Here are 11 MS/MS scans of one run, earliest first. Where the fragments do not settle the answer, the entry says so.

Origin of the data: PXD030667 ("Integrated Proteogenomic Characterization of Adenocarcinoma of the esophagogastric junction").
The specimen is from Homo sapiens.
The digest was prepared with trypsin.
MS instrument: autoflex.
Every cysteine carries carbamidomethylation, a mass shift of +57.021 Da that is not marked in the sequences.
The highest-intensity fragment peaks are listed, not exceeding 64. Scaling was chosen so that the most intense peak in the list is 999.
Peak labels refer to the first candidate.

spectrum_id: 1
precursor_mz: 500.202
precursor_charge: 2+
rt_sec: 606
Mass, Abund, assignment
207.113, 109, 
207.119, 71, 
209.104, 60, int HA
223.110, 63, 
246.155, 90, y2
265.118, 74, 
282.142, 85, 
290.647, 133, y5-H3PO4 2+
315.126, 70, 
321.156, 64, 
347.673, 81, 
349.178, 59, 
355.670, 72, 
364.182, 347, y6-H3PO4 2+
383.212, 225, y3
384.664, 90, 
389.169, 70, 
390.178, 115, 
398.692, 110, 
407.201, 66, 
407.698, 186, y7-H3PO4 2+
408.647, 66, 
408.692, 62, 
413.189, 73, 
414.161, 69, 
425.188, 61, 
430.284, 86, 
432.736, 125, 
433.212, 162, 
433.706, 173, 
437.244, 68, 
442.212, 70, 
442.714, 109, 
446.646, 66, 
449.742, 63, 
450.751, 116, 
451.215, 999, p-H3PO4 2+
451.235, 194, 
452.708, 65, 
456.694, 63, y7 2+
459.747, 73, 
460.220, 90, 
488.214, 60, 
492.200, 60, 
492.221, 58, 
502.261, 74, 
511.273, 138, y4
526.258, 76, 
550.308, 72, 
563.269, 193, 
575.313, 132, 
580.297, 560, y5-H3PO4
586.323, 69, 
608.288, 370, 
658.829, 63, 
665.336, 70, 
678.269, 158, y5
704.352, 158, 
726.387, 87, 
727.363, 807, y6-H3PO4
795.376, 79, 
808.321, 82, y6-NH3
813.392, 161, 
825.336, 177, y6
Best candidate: SSFS[+79.9663]QHAR, probability 99%

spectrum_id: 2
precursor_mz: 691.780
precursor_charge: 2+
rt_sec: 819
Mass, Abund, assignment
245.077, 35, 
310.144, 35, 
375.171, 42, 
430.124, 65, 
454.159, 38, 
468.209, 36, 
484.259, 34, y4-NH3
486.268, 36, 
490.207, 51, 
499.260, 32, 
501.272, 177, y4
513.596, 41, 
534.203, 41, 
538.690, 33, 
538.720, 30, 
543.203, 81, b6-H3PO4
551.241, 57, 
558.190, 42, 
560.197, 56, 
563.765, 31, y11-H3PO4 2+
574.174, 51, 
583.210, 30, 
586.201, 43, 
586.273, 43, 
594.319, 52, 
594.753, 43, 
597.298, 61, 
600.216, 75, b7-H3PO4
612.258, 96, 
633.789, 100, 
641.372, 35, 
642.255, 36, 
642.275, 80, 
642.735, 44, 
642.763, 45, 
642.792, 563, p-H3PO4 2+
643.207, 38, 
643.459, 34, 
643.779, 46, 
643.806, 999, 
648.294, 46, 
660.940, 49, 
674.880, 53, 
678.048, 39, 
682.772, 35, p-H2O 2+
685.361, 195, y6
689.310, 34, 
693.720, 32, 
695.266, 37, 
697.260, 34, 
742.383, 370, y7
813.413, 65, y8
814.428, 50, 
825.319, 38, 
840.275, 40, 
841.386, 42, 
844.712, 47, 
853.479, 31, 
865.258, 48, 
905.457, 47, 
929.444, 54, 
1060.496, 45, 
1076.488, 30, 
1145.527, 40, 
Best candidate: ASS[+79.9663]EDAGPSPQTR, probability 70% or AS[+79.9663]SEDAGPSPQTR, probability 15%
The site of the modification is ambiguous.

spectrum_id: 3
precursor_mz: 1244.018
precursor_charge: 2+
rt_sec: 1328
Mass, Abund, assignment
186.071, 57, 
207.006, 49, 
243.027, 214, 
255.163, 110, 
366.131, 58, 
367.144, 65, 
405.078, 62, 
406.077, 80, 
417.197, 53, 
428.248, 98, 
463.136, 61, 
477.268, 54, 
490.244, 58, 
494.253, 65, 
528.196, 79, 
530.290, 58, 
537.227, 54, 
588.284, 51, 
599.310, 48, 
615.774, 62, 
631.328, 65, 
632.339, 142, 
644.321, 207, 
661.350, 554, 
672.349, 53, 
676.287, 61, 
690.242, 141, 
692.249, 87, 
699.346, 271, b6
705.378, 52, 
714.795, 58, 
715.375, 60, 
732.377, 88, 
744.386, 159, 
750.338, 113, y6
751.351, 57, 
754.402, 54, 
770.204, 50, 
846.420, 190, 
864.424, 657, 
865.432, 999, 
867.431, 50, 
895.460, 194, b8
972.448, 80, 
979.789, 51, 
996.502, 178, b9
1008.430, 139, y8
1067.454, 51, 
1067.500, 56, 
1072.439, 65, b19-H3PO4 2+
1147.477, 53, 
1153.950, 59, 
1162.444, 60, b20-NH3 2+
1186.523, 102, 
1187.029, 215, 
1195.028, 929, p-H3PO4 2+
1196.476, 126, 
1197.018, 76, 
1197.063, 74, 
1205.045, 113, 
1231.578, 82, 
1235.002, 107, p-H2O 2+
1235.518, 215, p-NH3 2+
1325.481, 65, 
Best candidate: RPTETNPVTS[+79.9663]NSDEECNETVK, probability 55% or RPTETNPVTSNS[+79.9663]DEECNETVK, probability 30%
The site of the modification is ambiguous.

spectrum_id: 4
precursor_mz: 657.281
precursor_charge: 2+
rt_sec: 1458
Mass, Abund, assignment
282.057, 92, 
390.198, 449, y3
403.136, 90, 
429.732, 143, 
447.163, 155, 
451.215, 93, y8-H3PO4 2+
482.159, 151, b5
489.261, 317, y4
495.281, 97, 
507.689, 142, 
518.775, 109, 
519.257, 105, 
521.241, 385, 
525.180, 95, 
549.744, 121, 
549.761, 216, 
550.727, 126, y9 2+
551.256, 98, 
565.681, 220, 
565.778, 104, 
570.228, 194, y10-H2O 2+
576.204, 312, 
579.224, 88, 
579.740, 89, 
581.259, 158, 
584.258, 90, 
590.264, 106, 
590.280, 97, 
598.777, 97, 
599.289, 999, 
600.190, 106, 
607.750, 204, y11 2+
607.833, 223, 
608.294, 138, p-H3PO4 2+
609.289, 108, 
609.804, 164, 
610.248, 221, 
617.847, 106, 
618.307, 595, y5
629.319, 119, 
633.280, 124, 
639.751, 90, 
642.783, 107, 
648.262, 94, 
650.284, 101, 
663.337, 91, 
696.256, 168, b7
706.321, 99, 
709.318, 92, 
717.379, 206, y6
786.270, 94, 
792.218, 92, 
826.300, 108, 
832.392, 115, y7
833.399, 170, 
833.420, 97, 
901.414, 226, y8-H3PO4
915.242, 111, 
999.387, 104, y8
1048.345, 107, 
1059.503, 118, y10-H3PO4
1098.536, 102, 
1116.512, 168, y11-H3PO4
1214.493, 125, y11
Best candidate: VGGTS[+79.9663]DVEVNEK, probability 98%

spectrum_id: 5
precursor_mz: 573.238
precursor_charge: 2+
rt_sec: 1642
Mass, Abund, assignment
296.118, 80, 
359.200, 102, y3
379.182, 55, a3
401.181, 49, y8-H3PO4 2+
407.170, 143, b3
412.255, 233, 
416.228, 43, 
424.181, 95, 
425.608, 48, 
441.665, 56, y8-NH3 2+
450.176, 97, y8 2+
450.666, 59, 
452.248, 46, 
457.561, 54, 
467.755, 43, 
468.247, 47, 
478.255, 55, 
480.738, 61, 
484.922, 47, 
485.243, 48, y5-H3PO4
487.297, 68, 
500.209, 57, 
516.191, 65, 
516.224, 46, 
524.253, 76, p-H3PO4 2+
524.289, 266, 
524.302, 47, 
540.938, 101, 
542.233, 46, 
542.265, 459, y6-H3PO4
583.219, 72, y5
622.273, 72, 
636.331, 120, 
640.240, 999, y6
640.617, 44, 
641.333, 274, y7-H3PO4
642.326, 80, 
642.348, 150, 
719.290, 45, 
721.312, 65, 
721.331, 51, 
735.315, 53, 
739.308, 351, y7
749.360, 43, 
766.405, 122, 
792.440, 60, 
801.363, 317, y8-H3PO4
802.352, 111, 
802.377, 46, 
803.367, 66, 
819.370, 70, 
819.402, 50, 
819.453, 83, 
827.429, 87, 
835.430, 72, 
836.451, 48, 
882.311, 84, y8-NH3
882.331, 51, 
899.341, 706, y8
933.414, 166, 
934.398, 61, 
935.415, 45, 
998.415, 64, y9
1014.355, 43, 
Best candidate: FVCVGGS[+79.9663]PSR, probability 95%

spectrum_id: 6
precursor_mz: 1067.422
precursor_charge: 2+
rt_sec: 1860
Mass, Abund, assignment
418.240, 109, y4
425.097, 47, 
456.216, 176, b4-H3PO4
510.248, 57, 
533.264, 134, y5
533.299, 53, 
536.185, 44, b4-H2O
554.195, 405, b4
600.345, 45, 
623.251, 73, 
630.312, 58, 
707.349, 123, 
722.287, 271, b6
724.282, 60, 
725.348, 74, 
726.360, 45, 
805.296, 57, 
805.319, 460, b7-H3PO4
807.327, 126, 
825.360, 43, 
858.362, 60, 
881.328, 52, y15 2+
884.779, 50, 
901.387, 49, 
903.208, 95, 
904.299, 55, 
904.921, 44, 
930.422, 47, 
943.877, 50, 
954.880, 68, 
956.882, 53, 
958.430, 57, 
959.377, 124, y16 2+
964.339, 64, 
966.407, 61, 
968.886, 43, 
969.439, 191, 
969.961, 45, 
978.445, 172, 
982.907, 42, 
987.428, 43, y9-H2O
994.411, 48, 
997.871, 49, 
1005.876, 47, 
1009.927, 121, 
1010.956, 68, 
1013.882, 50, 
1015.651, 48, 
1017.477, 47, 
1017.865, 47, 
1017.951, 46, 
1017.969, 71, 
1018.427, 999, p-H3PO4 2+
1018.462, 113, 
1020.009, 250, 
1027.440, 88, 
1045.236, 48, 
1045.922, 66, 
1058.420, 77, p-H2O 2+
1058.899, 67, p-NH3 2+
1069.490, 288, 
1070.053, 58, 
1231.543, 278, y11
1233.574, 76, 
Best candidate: TDRT[+79.9663]PAT[+79.9663]PEEDLDDATAR, probability 90%

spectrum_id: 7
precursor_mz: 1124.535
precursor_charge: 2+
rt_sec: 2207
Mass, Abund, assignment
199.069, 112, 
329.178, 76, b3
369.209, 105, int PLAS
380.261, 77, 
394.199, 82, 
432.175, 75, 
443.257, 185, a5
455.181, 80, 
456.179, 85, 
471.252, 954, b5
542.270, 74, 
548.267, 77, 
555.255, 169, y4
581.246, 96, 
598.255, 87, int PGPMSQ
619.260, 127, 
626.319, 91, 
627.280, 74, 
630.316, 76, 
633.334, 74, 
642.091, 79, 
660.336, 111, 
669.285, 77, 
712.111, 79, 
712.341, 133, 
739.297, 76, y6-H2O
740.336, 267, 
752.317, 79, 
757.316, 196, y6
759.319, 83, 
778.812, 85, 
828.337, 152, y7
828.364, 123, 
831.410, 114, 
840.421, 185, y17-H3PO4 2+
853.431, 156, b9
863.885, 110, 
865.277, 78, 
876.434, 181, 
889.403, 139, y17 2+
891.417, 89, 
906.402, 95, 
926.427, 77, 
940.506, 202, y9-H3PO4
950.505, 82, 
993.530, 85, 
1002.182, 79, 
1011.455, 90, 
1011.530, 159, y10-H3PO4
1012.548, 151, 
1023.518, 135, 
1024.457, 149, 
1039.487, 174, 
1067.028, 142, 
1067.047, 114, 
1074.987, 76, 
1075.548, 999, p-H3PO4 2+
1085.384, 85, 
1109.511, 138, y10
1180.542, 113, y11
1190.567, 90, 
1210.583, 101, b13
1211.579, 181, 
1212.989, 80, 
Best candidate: KAEAAPGPMSQAAPLASDS[+79.9663]LQK, probability 85%

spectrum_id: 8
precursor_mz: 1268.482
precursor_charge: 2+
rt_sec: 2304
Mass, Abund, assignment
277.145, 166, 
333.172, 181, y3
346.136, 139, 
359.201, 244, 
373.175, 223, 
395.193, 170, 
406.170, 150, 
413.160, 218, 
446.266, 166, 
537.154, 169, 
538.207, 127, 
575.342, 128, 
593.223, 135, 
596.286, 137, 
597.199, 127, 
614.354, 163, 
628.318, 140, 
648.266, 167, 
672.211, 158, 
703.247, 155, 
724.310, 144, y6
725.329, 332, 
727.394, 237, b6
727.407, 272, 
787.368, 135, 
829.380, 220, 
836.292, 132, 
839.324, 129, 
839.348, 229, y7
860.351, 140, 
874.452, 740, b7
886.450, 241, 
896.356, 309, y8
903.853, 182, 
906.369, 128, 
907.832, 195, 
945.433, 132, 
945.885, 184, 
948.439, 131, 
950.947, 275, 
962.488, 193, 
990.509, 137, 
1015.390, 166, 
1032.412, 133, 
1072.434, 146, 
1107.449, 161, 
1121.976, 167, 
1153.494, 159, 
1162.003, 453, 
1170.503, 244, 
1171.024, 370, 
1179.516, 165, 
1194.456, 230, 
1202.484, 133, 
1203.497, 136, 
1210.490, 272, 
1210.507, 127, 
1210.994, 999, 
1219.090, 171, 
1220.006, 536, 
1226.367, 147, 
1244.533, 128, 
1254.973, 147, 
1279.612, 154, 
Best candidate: KLVEEQFSS[+79.9663]S[+79.9663]SEEGDEDFEGK, probability 15% or KLVEEQFSS[+79.9663]SS[+79.9663]EEGDEDFEGK, probability 15% or KLVEEQFS[+79.9663]S[+79.9663]SSEEGDEDFEGK, probability 15% or KLVEEQFSSS[+79.9663]S[+79.9663]EEGDEDFEGK, probability 15%
The site of the modification is ambiguous.

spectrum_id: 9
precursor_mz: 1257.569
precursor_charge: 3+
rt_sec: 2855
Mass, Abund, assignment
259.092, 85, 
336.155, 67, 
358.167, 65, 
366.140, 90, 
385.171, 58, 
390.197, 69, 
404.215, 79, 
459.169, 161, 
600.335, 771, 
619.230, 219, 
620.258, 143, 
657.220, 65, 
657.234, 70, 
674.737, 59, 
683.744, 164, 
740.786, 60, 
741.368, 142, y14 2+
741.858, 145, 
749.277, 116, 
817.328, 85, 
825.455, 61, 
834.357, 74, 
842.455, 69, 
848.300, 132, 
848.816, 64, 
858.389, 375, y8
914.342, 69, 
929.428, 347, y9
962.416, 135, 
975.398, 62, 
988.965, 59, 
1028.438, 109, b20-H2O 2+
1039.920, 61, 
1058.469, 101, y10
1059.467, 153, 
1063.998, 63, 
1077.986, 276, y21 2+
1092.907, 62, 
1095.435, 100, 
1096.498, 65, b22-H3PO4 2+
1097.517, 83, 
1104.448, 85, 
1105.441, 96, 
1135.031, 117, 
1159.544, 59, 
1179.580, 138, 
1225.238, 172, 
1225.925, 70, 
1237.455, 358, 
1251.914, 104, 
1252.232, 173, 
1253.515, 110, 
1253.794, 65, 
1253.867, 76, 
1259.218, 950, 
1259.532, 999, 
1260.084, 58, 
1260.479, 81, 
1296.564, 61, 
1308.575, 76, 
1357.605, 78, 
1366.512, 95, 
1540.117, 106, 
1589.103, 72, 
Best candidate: GPPNS[+79.9663]PDLKLSDSDIPGSSEESPQVVEAPGTESDPR, probability 50% or GPPNSPDLKLS[+79.9663]DSDIPGSSEESPQVVEAPGTESDPR, probability 5%
The site of the modification is ambiguous.

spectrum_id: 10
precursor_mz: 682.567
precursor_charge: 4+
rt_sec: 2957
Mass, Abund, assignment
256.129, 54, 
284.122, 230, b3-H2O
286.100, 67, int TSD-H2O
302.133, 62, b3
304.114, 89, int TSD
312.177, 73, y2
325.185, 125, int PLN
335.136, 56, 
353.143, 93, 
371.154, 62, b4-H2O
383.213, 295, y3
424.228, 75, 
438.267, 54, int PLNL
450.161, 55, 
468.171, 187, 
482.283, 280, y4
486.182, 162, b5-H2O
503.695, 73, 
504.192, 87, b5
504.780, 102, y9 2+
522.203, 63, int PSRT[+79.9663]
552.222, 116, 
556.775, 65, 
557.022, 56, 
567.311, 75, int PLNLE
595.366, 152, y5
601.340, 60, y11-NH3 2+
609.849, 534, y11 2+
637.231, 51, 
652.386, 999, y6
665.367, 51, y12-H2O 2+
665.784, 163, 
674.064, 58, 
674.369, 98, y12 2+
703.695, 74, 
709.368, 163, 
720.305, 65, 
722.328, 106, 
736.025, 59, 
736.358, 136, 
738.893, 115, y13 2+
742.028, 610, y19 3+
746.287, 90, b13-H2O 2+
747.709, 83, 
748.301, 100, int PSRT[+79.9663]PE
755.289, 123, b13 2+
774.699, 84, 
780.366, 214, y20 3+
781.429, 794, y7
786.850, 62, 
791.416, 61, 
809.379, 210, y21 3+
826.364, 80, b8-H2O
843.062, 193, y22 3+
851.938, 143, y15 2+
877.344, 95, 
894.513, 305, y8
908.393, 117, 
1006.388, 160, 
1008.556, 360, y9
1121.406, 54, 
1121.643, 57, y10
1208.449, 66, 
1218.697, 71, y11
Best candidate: EATSDPSRT[+79.9663]PEEEPLNLEGLVAHR, probability 60% or EATSDPS[+79.9663]RTPEEEPLNLEGLVAHR, probability 30% or EATS[+79.9663]DPSRTPEEEPLNLEGLVAHR, probability 5%
The site of the modification is ambiguous.

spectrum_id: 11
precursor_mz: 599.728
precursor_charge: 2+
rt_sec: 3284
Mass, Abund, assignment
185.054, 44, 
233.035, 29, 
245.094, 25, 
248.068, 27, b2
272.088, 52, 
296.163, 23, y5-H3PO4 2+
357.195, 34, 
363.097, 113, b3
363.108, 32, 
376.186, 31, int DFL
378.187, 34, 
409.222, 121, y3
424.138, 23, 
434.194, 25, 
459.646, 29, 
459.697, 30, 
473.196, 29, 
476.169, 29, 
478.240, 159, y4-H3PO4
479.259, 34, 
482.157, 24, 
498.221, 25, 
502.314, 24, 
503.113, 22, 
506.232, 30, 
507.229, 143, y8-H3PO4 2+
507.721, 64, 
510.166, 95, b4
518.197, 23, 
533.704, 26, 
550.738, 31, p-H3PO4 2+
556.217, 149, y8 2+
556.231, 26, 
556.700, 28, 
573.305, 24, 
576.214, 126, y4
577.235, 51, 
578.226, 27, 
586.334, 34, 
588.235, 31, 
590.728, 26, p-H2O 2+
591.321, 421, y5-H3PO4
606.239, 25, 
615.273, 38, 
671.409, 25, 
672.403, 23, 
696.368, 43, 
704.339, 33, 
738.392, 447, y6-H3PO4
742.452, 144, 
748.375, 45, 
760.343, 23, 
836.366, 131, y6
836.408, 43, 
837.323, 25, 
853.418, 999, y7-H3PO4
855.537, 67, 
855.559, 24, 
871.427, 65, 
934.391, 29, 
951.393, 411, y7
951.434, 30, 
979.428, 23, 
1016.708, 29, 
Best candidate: SCDFLS[+79.9663]SFR, probability 95%